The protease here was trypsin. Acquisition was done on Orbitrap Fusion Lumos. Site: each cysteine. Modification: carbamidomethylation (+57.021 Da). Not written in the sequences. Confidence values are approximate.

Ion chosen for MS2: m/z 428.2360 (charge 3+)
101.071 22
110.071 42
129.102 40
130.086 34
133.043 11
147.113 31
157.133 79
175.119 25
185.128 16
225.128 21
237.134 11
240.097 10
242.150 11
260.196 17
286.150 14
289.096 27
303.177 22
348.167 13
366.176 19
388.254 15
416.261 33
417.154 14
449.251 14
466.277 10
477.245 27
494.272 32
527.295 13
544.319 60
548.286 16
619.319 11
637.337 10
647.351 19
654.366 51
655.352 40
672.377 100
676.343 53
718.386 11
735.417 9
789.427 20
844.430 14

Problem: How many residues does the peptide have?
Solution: A total of 12 residues.

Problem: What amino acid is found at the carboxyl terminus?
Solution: The residue is lysine (K).

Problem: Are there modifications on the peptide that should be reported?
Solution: No.

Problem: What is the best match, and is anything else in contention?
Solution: KEVHLGACGALK
Chance of being right: 99%

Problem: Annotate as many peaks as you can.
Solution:
ion	m/z
immonium H	110.071
y1-H2O	129.102
y1-NH3	130.086
immonium C(cam)	133.043
y1	147.113
int(LGA)	242.150
y2	260.196
int(GAC)	289.096
int(EVH-H2O)	348.167
int(EVH)	366.176
y4	388.254
a4	466.277
b4-NH3	477.245
b4	494.272
y5	548.286
y6	619.319
b6-NH3	647.351
y7	676.343
b7-NH3	718.386
b7	735.417
y8	789.427

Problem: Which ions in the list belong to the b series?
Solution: b4 and b7.